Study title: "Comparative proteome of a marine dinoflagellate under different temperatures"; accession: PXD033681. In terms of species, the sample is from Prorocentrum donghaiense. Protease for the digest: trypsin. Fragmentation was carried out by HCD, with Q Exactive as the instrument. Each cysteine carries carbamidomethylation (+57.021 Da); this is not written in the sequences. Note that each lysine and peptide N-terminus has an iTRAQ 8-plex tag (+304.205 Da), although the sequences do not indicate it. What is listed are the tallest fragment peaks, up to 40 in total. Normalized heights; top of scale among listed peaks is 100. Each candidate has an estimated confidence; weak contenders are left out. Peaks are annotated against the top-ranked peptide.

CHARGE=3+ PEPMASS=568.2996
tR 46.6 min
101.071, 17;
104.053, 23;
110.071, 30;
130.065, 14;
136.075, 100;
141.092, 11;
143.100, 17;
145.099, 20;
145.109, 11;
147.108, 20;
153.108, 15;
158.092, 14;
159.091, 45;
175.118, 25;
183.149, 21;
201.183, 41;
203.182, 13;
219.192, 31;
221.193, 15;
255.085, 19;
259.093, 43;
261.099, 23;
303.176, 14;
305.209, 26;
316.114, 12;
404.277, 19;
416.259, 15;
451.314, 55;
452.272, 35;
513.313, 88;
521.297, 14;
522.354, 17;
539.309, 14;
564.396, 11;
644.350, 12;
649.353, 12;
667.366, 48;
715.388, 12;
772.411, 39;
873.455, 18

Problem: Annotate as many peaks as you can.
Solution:
ion	m/z
immonium Q	101.07
immonium M	104.05
immonium Y	136.08
y1-NH3	158.09
y1	175.12
y3	303.18
whole tag	305.21
y4	416.26
b1	452.27
y5	513.31
b2-H2O	521.30
b2	539.31
y6	644.35
b3-H2O	649.35
b3	667.37
y7	715.39
y8	772.41
y9	873.46

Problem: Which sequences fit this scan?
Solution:
1. FSQYTGAMPLAGR (99%)

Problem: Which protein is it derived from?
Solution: 40S ribosomal protein SA (PCOR1329_LOCUS17109, A0ABN9R2S4, Prorocentrum cordatum), residues 583 to 595 (other genes whose proteins hold it: 4).

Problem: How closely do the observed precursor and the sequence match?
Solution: That is an error of -2.7 ppm, since the calculated m/z is 568.3011.